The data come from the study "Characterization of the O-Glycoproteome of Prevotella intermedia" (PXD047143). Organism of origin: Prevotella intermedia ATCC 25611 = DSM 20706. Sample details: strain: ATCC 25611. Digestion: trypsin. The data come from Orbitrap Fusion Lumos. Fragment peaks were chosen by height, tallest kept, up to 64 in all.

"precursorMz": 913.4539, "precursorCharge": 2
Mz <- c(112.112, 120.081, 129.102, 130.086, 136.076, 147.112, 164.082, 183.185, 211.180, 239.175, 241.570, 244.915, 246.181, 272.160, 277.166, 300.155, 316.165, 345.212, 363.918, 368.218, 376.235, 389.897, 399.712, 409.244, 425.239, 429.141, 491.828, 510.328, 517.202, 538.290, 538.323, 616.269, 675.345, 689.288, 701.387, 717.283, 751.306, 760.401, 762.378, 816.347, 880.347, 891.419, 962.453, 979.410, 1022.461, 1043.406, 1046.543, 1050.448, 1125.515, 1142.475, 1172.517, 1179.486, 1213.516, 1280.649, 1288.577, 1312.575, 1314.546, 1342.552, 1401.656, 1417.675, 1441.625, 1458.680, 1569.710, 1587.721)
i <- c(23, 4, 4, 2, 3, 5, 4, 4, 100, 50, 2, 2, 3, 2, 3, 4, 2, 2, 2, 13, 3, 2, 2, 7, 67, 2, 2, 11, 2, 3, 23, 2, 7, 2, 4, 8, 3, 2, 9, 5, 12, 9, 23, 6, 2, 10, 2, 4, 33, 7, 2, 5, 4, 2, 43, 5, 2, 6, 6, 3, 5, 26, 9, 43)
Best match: (+26.02)-VIEGLYYAESHEYVK
How sure: high
Also possible: none
Modified residues: an acetaldehyde adduct on the N-terminus
Monoisotopic mass: 1824.8934 Da
Explained intensity: 77%
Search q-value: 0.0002
Protein's organism: Prevotella intermedia
Precursor neutral mass: 1824.893 Da
Fragment ions:
* 147.112 = y_1
* 246.181 = y_2
* 409.244 = y_3
* 538.290 = y_4
* 675.345 = y_5
* 762.378 = y_6
* 891.419 = y_7
* 962.453 = y_8
* 1125.515 = y_9
* 1288.577 = y_10
* 1401.656 = y_11
* 1458.680 = y_12
* 1587.721 = y_13
* 239.175 = b_2
* 368.218 = b_3
* 425.239 = b_4
* 538.323 = b_5
* 701.387 = b_6
* 1417.675 = b_12
* 129.102 = y_1-H2O
* 130.086 = y_1-NH3
* 1569.710 = y_13-H2O
* 211.180 = a_2
* 510.328 = a_5
* 300.155 = int IEG
* 517.202 = int SHEY
* 136.076 = imm. Y